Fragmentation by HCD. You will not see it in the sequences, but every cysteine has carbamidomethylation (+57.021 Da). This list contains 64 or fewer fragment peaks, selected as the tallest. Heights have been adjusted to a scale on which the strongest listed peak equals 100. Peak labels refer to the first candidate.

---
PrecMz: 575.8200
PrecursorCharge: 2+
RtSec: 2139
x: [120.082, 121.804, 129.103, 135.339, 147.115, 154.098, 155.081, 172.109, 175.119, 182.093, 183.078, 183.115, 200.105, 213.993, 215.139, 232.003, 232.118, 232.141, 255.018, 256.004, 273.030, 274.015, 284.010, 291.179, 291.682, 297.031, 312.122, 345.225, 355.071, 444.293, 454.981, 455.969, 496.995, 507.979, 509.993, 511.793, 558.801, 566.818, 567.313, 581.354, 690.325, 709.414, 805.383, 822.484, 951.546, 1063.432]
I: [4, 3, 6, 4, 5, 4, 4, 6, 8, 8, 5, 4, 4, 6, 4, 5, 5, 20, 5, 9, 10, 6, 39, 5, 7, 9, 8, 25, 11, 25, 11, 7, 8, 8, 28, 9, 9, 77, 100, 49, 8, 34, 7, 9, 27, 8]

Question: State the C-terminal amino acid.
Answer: The residue is arginine (R).

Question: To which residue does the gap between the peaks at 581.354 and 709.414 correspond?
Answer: Spacing 128.060 -> glutamine (Q), residue mass 128.059.

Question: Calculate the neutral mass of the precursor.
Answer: 1149.625 Da [(m/z − 1.00728) × 2].

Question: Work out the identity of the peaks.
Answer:
175.119: y1
232.141: y2
345.225: y3
444.293: y4
581.354: y5
291.179: y5++
709.414: y6
951.546: y8
511.793: y9++
200.105: b2
182.093: b2-H2O
183.078: b2-NH3
312.122: b3-NH3
690.325: b6-NH3
172.109: a2
566.818: prec-H2O++
567.313: prec-NH3++

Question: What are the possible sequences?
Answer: QAELQHVLGR
Chance of being right: 99%

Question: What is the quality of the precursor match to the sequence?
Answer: The calculated m/z equals 575.8200; accordingly, the error equals 0.0 ppm.

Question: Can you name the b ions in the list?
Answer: b2.